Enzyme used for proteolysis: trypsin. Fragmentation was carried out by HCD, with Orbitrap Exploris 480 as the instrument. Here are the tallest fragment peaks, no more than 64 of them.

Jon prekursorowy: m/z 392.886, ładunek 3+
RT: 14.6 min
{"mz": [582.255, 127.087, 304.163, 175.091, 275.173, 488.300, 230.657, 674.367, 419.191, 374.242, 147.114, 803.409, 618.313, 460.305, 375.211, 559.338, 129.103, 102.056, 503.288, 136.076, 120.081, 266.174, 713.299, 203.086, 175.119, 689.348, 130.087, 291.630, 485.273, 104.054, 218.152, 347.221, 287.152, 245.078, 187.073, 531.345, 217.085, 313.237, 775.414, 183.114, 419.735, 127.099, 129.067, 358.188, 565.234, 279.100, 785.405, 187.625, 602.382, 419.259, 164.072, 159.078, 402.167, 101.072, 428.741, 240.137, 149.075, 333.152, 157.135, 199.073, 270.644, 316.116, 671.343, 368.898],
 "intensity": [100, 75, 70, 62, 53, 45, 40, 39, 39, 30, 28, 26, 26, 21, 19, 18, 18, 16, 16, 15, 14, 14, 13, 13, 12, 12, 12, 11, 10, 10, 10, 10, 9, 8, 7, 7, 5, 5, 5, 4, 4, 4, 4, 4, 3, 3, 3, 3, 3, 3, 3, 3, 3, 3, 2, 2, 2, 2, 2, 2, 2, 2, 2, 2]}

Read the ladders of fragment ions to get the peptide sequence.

The neutral mass is 1175.636 Da for the 3+ precursor at m/z 392.886.

y series from the C-terminal end, starting value H2O + H+ (19.018):
y1 147.114: +128.096 = K
y2 218.152: +71.038 = A
y3 275.173: +57.021 = G
y4 374.242: +99.069 = V
y5 503.288: +129.046 = E
y6 618.313: +115.025 = D
y7 689.348: +71.035 = A
The gap from the last y ion to the whole peptide (MH+) is 487.30, which corresponds to unidentified residues

b series, reading in from the N-terminus, initial value a proton (1.007):
b? 488.300: +487.293 = unidentified residues
b? 559.338: +71.038 = A
b? 674.367: +115.029 = D
b? 803.409: +129.042 = E

So far the sequence reads (487.293 Da)ADEVGAK, with masses in place of the unread parts.

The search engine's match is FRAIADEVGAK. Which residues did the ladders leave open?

The gap of 487.293 is FRAI, calculated 487.291.
The whole peptide comes to 1175.630 Da, against 1175.636 measured.

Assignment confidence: confident, 99%
Peak assignments:
y1 147.114
y2 218.152
y3 275.173
y4 374.242
y4++ 187.625
y5 503.288
y6 618.313
y7 689.348
b4 488.300
b5 559.338
b6 674.367
b7 803.409
y1-H2O 129.103
y1-NH3 130.087
y5-H2O 485.273
y7-H2O 671.343
b2-NH3 287.152
b3-NH3 358.188
b7-H2O 785.405
a3 347.221
a4 460.305
a5 531.345
a7 775.414
int(ADE) 316.116
immonium E 102.056
immonium F 120.081